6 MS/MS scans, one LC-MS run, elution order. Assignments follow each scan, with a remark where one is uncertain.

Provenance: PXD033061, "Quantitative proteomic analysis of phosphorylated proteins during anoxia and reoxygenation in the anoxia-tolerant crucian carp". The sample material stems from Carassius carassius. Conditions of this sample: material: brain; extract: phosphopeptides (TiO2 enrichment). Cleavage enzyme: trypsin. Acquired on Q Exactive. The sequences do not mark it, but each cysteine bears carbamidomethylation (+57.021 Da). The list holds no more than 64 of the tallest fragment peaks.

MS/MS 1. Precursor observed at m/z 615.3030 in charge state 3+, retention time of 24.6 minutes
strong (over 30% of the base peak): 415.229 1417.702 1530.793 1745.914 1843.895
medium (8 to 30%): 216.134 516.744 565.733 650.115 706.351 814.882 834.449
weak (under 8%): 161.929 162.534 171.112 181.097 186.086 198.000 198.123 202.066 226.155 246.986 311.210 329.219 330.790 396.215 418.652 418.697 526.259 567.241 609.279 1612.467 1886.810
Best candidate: SKIGS[+79.9663]TENIKYQPGGGK - more likely than not, 65%; else SKIGST[+79.9663]ENIKYQPGGGK - less likely, 25%
The site of the modification is ambiguous.
Labelled peaks for the first candidate: 171.112 is IG internal | 198.123 is b2-H2O | 216.134 is b2 | 311.210 is b3-H2O | 329.219 is b3 | 415.229 is y5 | 526.259 is y6-NH3 | 706.351 is y7 | 814.882 is y15^2+ | 834.449 is y8 | 1417.702 is y14-H3PO4 | 1530.793 is y15-H3PO4 | 1843.895 is prec

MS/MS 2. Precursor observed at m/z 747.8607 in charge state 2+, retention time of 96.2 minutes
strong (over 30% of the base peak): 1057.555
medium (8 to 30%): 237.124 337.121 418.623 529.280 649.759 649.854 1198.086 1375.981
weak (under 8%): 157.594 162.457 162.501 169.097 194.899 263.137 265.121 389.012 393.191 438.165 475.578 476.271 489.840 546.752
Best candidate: [+42.0106]-MYTPAADAGVTVEK - about even, 60%
Labelled peaks: 169.097 is PA internal | 337.121 is b2 | 438.165 is b3 | 476.271 is y4 | 529.280 is y11^2+ | 1057.555 is y11

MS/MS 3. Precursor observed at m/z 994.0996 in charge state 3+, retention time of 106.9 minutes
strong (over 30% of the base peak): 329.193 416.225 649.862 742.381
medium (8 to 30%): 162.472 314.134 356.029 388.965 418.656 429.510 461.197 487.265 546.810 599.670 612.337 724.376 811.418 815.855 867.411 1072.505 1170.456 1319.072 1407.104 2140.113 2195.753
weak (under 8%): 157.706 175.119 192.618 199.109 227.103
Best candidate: GAVPTSVSFGSTGDSPESFSSSS[+79.9663]PSAASPGR - more likely than not, 80%
Labelled peaks: 175.119 is y1 | 199.109 is PT internal | 227.103 is PE internal | 314.134 is SPE internal | 329.193 is y3 | 416.225 is y4 | 487.265 is y5 | 612.337 is b7 | 724.376 is y8-H2O | 742.381 is y8 | 811.418 is y9-H3PO4 | 815.855 is y16^2+ | 1072.505 is y12-H3PO4 | 1170.456 is y12

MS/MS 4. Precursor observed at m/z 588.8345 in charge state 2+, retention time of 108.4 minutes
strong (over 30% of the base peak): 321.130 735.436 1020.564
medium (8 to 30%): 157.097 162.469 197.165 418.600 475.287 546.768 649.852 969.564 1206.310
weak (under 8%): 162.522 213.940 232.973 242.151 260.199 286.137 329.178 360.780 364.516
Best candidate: GVDGIFLSQLK - highly likely, 90%
PTMs: none | Calculated mass: 1175.6550 Da | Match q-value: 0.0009
Labelled peaks: 157.097 is b2 | 260.199 is y2 | 286.137 is DGI internal | 475.287 is y4 | 735.436 is y6 | 1020.564 is y9

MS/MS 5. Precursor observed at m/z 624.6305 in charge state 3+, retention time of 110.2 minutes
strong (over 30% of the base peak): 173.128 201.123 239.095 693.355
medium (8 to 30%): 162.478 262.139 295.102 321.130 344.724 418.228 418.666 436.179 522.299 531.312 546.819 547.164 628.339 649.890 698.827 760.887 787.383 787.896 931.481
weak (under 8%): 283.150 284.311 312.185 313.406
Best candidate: SLSTSGES[+79.9663]LYHVLGVDK - more likely than not, 70%; else SLSTS[+79.9663]GESLYHVLGVDK - less likely, 15%
The site of the modification is ambiguous.
Labelled peaks for the first candidate: 173.128 is a2 | 201.123 is b2 | 262.139 is y2 | 418.228 is y4 | 522.299 is y9^2+ | 531.312 is y5 | 693.355 is y13-H3PO4^2+ | 698.827 is y12^2+

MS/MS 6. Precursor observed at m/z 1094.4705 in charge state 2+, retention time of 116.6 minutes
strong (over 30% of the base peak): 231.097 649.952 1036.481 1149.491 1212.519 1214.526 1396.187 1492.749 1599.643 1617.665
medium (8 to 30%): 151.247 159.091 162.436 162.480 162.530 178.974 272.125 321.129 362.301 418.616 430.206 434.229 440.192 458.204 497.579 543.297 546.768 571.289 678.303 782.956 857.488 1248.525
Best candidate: SPSWISTT[+79.9663]VENVEDETEGK - less likely, 35%; else SPSWIST[+79.9663]TVENVEDETEGK - less likely, 30%; else SPSWIS[+79.9663]TTVENVEDETEGK - less likely, 25%
The site of the modification is ambiguous.
Labelled peaks for the first candidate: 159.091 is immonium W | 272.125 is b3 | 430.206 is a4 | 434.229 is y4 | 440.192 is b4-H2O | 458.204 is b4 | 543.297 is a5 | 571.289 is b5 | 678.303 is y6 | 1149.491 is y10 | 1599.643 is y14-H2O | 1617.665 is y14